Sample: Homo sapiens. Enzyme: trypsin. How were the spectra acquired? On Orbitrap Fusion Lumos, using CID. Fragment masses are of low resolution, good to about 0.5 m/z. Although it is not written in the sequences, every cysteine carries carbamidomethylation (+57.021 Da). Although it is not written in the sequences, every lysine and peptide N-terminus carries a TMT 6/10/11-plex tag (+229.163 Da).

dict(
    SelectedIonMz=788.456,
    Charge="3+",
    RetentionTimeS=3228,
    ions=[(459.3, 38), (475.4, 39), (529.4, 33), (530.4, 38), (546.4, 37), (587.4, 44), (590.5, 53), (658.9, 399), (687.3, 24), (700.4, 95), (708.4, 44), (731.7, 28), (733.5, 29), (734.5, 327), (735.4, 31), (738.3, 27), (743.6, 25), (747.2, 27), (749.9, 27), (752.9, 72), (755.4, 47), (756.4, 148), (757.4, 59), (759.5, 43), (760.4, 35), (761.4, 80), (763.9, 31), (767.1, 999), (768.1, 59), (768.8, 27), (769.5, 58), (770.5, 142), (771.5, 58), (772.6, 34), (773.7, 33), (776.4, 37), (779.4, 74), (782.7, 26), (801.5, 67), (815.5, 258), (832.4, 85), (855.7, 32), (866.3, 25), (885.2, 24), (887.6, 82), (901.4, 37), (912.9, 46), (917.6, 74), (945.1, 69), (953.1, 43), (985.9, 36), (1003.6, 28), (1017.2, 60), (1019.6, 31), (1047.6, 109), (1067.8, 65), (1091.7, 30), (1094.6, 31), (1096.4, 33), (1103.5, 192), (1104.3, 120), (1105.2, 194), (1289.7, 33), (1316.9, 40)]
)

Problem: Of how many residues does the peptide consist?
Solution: 16 residues.

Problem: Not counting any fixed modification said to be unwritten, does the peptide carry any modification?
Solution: None to report.

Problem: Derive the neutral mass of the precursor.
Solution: 2362.346 Da, the result of (m/z minus 1.00728) times 3.

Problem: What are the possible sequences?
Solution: TQAGLSPYPQKPSSSK, very high

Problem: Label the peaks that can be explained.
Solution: 459.3 (b2), 530.4 (b3), 587.4 (b4), 658.9 (y8^2), 700.4 (b5), 734.5 (y5), 735.4 (y5 iso1), 769.5 (b6-H2O), 770.5 (b6-NH3), 771.5 (b6-NH3 iso1), 815.5 (b11^2), 832.4 (y11^2), 917.6 (y13^2), 953.1 (y14^2), 1017.2 (y15^2), 1047.6 (b8), 1091.7 (y6), 1316.9 (y8)

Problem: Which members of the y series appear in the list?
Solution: y5, y6, y8, y11, y13, y14 and y15.

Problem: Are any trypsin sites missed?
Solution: There are none.